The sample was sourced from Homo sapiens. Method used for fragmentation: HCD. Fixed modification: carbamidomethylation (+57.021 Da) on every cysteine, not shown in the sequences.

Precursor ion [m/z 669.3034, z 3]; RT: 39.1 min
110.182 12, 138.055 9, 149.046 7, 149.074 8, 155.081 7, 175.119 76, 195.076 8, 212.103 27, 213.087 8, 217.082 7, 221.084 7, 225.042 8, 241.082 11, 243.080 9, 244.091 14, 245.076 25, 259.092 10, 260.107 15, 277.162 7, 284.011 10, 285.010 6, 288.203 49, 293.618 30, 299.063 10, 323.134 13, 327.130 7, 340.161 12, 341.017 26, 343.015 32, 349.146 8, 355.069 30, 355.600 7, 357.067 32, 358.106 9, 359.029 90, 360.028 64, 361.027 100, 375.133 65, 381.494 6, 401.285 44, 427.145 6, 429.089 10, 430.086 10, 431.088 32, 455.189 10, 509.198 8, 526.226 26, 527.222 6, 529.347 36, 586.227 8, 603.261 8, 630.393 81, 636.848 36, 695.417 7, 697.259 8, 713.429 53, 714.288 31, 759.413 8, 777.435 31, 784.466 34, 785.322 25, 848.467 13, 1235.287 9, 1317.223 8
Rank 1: MQDPNQADEEAM[+15.9949]TQIIR (99%)
Modified residues: oxidation on M12
Chemical formula: C80H132N24O32S2
Calculated mass: 2004.8881 Da
Error: +0.1 ppm
Protein: Nuclear transcription factor Y subunit alpha (NFYA, P23511)
Position in protein: 329-345
Protein's organism: Homo sapiens
Observed mass: 2004.888 Da
Peak annotations: 175.12 -> y1; 243.08 -> b2-NH3; 260.11 -> b2; 288.20 -> y2; 327.13 -> int(DPN); 340.16 -> int(PNQ); 358.11 -> b3-NH3; 375.13 -> b3; 401.29 -> y3; 455.19 -> int(QDPN); 526.23 -> int(PNQAD); 529.35 -> y4; 586.23 -> b5; 630.39 -> y5; 697.26 -> b6-NH3; 713.43 -> y6-CH4SO; 714.29 -> b6; 759.41 -> y6-H2O; 777.44 -> y6; 784.47 -> y7-CH4SO; 785.32 -> b7; 848.47 -> y7